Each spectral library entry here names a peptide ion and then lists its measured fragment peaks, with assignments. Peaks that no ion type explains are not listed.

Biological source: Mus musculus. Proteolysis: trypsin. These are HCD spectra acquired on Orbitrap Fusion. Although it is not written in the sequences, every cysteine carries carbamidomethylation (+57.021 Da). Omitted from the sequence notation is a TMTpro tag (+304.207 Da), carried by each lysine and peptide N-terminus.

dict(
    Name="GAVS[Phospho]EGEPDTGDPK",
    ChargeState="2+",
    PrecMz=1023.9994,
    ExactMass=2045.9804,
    Mz=[305.214,362.235,405.279,433.272,451.321,486.183,504.348,532.341,548.373,601.364,720.423,730.407,787.428,821.469,916.469,975.009,1014.448,1033.547,1128.550,1219.613,1401.646,1417.684,1516.740],
    intensity=[6,6,3,11,6,4,2,10,100,6,3,8,3,10,23,59,4,17,10,4,37,3,2],
    annotation=["whole tag","b1","a2","b2","y1","int. PDTGD","a3","b3","y2","b4-H3PO4","y4","b5-H3PO4","b6-H3PO4","y5","b7-H3PO4","prec-H3PO4++","b7","y7","b9-H3PO4","y9","b12-H3PO4","y11-H3PO4","y12-H3PO4"]
)
Conf.: 99%

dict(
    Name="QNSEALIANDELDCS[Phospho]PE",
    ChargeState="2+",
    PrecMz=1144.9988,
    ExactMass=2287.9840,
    Mz=[245.113,314.135,359.120,430.156,433.273,443.064,474.164,547.315,572.143,634.349,763.391,806.435,834.428,919.514,947.512,1032.604,1060.596,1131.633,1245.680,1360.698,1489.755,1602.824,1717.850],
    intensity=[83,60,7,8,18,6,13,12,6,10,35,7,67,11,100,5,63,23,8,8,11,6,9],
    annotation=["y2","y3-H3PO4","int. NDE","int. ANDE","b1","int. DCS[Phospho]","y4-H3PO4","b2","y4","b3","b4","a5","b5","a6","b6","a7","b7","b8","b9","b10","b11","b12","b13"]
)
Conf.: 99%